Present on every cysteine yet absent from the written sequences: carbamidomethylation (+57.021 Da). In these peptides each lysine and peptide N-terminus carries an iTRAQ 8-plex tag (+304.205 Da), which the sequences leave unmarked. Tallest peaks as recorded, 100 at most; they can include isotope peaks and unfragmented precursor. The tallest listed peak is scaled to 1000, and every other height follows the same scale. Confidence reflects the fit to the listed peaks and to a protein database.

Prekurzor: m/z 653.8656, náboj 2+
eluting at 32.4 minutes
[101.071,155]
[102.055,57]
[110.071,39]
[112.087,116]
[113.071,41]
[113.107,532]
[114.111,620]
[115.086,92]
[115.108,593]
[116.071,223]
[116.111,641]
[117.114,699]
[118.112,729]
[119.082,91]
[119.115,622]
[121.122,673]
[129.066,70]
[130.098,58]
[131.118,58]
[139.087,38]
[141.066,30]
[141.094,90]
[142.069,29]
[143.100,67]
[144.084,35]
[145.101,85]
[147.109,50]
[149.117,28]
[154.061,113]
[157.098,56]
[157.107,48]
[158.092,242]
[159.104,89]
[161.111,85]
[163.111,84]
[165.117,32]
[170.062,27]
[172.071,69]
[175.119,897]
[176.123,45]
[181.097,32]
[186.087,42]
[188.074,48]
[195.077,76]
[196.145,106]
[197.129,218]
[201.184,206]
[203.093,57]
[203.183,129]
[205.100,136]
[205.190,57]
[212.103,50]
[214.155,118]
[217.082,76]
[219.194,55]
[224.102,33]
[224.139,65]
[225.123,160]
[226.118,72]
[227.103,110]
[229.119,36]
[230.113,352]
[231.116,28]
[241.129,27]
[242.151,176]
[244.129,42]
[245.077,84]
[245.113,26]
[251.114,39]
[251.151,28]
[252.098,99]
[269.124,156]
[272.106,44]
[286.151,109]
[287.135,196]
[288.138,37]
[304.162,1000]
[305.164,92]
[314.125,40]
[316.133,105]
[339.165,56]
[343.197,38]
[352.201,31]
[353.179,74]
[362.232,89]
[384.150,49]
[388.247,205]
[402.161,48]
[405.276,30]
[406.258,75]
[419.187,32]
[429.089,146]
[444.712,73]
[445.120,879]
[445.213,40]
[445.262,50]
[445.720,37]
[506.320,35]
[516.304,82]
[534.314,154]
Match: TQLQLDER
Confidence in the match: confident
Mass error: -2.2 ppm; Explained intensity: 56%; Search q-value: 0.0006; Protein match: Tricarboxylate transport protein, mitochondrial (Slc25a1, P32089); Measured neutral mass: 1305.717 Da; Residues whose order the peaks leave open: L3-L5
Peak identities: 175.119 y1; 304.162 y2; 419.187 y3; 406.258 b1; 534.314 b2; 157.107 y1-H2O; 158.092 y1-NH3; 286.151 y2-H2O; 287.135 y2-NH3; 402.161 y3-NH3; 516.304 b2-H2O; 506.320 a2; 101.071 immonium Q; 102.055 immonium E; 112.087 immonium R-NH3; 113.107 tag reporter; 114.111 tag reporter; 115.108 tag reporter; 116.111 tag reporter; 117.114 tag reporter; 118.112 tag reporter; 119.115 tag reporter; 121.122 tag reporter; 176.123 y1 13C; 288.138 y2-NH3 13C; 305.164 y2 13C

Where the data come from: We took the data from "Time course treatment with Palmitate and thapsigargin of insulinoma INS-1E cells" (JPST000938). Source species: Rattus rattus. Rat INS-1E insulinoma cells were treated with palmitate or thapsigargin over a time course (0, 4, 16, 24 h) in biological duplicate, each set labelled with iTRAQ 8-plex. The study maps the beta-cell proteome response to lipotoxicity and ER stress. Sample details: material: INS-1E insulinoma cells; strain: INS-1E. The sample was digested using trypsin. Tandem mass spectra were obtained on LTQ Orbitrap Velos by means of HCD fragmentation.